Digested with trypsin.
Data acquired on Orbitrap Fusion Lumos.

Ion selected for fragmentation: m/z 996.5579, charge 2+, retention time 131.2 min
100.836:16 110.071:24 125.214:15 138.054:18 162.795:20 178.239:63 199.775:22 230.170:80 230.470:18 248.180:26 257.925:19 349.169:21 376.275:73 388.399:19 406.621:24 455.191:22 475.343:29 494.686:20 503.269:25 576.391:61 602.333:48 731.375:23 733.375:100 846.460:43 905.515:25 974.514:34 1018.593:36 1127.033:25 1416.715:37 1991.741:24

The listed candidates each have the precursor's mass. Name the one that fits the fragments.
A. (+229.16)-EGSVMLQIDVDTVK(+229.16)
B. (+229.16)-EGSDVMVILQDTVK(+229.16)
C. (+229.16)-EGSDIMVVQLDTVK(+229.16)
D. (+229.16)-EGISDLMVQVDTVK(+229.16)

Option: A; peptide: (+229.16)-EGSVMLQIDVDTVK(+229.16). Series b and y, matched ions: 11 for A, 5 for B, 6 for C and 5 for D.

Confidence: 0.99
Marked peaks: [(376.28, "y1 +K(+229.16)"), (475.34, "y2 +V"), (576.39, "y3 +T"), (905.52, "y6 +DVD"), (1018.59, "y7 +I"), (503.27, "b3 +(+229.16)-EGS"), (602.33, "b4 +V"), (733.38, "b5 +M"), (846.46, "b6 +L"), (974.51, "b7 +Q"), (1416.72, "b11"), (230.17, "tag ion")]